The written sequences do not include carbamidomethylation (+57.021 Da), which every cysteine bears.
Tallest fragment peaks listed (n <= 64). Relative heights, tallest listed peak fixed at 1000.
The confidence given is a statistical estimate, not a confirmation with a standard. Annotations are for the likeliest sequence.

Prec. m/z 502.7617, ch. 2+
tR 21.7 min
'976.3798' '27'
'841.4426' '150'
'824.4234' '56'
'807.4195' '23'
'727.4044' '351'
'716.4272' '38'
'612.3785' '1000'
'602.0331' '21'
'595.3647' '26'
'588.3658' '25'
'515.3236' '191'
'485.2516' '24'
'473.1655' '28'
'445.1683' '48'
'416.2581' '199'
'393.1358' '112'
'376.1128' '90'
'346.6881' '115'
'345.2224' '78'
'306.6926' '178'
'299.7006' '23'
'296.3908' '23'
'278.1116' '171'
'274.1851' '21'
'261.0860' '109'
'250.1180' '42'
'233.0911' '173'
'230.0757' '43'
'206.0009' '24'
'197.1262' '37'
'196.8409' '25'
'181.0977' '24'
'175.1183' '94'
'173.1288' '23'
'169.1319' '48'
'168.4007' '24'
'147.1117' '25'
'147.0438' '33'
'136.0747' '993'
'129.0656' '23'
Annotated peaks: y1 +R = 175.12; y2 +V = 274.19; y3 +A = 345.22; y4 +A = 416.26; y5 +V = 515.32; y6 +P = 612.38; y6²⁺ = 306.69; y7 +D = 727.40; y8 +N = 841.44; b2 +YN = 278.11; b3 +D = 393.14; y8-NH3 = 824.42; b2-NH3 = 261.09; b3-NH3 = 376.11; b4-NH3 = 473.17; a2 = 250.12; int. PV-CO = 169.13; int. PV = 197.13; int. ND = 230.08; Y immonium = 136.07
Putative peptide: YNDPVAAVR
Estimated probability: 0.99
PTMs: none | Chemical formula: C44H69N13O14 | Monoisotopic mass: 1003.5087 Da | Precursor mass error: +0.2 ppm | Intensity explained: 84% | Bond coverage: 8 of 8 | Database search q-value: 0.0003 | Stretches of unproven order: none

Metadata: The sample was digested using trypsin. The measurements used Orbitrap Exploris 480 as the mass spectrometer and HCD for fragmentation.